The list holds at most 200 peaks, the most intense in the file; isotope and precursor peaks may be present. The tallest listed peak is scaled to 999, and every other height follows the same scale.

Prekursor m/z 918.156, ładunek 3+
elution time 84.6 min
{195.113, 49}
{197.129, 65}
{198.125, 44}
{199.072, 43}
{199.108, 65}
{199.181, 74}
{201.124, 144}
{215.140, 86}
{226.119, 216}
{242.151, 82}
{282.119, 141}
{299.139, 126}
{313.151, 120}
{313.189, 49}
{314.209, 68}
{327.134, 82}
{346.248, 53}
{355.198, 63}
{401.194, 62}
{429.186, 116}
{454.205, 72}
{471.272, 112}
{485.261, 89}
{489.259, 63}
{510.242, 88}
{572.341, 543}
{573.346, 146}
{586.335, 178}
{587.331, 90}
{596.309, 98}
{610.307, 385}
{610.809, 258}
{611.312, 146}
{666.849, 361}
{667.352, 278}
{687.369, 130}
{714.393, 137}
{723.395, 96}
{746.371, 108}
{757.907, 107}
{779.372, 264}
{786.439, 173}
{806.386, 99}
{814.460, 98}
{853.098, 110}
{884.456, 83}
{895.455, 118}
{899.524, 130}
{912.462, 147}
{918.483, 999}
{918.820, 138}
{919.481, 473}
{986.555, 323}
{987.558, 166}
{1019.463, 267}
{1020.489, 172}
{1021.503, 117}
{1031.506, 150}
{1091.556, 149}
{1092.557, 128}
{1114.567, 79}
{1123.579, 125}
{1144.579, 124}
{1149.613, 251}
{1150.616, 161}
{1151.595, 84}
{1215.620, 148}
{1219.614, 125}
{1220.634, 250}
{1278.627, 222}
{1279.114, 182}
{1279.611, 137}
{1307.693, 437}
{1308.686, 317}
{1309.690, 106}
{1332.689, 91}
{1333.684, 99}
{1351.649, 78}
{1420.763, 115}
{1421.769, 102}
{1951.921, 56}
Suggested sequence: [Gln->pyro-Glu]-QNSKDIHTLAQLISAYSLVDPEKAK
Confidence: firm
Mods: cyclisation to pyroglutamate on the N-terminus
Backbone bonds with an ion: 13 of 24
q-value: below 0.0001
Organism: Mus musculus
Neutral mass: 2751.446 Da
Identified fragments:
m/z 346.248: y3 +KAK
m/z 572.341: y5 +PE
m/z 687.369: y6 +D
m/z 786.439: y7 +V
m/z 899.524: y8 +L
m/z 986.555: y9 +S
m/z 1149.613: y10 +Y
m/z 1220.634: y11 +A
m/z 1307.693: y12 +S
m/z 1420.763: y13 +I
m/z 806.386: b7
m/z 1091.556: b10 +TLA
m/z 1219.614: b11 +Q
m/z 610.307: b11++
m/z 1332.689: b12 +L
m/z 666.849: b12++
m/z 723.395: b13++ +I
m/z 201.124: y2-NH3
m/z 485.261: y9-NH3++
m/z 714.393: b13-H2O++
m/z 757.907: b14-H2O++
m/z 197.129: internal-TL-H2O
m/z 215.140: internal-TL
m/z 242.151: internal-QL
m/z 313.189: internal-LAQ
m/z 314.209: internal-LIS
m/z 355.198: internal-PEK
m/z 573.346: y5 isotope
m/z 610.809: b11++ isotope
m/z 611.312: b11++ 2nd isotope
m/z 667.352: b12++ isotope
m/z 987.558: y9 isotope
m/z 1092.557: b10 isotope
m/z 1150.616: y10 isotope
m/z 1308.686: y12 isotope
m/z 1309.690: y12 2nd isotope
m/z 1333.684: b12 isotope
m/z 1421.769: y13 isotope

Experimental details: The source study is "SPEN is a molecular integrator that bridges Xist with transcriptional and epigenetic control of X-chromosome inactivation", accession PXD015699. The sample analysed here came from Mus musculus. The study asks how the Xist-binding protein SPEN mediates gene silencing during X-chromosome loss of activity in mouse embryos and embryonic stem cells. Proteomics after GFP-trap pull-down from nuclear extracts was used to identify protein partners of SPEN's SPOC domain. The sample: material: nuclear extract; extract: GFP-trap immunoprecipitate. The peptides come from proteins digested with trypsin. Fragmentation was carried out by HCD, with Q Exactive HF-X as the instrument.